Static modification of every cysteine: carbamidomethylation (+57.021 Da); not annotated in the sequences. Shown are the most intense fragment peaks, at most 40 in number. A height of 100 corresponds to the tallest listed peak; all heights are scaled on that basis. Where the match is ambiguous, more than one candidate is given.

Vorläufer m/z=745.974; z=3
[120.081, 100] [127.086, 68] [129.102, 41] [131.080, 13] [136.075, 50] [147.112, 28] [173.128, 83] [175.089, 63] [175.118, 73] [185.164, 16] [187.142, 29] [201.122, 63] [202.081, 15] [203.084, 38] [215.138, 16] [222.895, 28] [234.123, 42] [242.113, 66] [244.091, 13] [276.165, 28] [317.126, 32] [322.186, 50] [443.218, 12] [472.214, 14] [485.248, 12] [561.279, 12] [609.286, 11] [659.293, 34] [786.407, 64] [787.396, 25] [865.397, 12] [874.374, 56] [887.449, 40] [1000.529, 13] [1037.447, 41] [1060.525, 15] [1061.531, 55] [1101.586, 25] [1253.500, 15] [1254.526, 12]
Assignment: AMNFFGNSNSEYSQSEMHR, 0.90
Mods: none
Elemental formula: C93H134N28O33S2
Theoretical neutral mass: 2234.9110 Da
Intensity explained: 36%
Bonds covered: 8 of 18
From protein: PAS domain containing repressor 1 (Pasd1, J9JI72)
Residues: 595-613
Measured neutral mass: 2234.900 Da
Order not shown by the fragments: A1-M2, F4-N9, S10-E11, S13-Q14, S15-E16, M17-H18
What each peak is:
120.081 → Imm-F
136.075 → Imm-Y
175.089 → a2+
175.118 → y1+
203.084 → b2+
317.126 → b3+
443.218 → y3+
659.293 → y5+
874.374 → y7+
1037.447 → y8+
1253.500 → y10+

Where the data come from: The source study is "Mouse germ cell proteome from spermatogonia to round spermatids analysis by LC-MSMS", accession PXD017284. The sample derives from Mus musculus. Sample conditions: material: male germ cells; fraction: fraction 2. Proteins were proteolysed with trypsin. MS2 spectra: HCD, acquired on Q Exactive HF.